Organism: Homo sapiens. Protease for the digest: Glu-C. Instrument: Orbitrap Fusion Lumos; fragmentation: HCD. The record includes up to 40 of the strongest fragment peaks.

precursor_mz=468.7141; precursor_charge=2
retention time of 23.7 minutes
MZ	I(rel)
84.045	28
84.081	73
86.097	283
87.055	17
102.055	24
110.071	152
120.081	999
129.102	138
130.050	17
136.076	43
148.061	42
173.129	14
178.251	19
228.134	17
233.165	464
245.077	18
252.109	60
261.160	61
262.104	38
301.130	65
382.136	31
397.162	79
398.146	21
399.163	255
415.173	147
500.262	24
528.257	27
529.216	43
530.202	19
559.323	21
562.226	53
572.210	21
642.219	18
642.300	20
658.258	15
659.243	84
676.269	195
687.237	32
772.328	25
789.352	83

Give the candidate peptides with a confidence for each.
FLNYHNE 99%

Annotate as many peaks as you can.
E-H2O immonium 84.045
L/I immonium 86.097
N immonium 87.055
E immonium 102.055
H immonium 110.071
F immonium 120.081
y1-H2O 130.050
Y immonium 136.076
y1 148.061
internal-LN 228.134
a2 233.165
y2-NH3 245.077
internal-HN 252.109
b2 261.160
y2 262.104
internal-YH 301.130
y3-NH3 382.136
y3 399.163
internal-NYH 415.173
internal-LNYH 528.257
internal-NYHN 529.216
y4 562.226
y5-H2O 658.258
y5-NH3 659.243
y5 676.269

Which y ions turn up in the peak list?
y1, y2, y3, y4 and y5.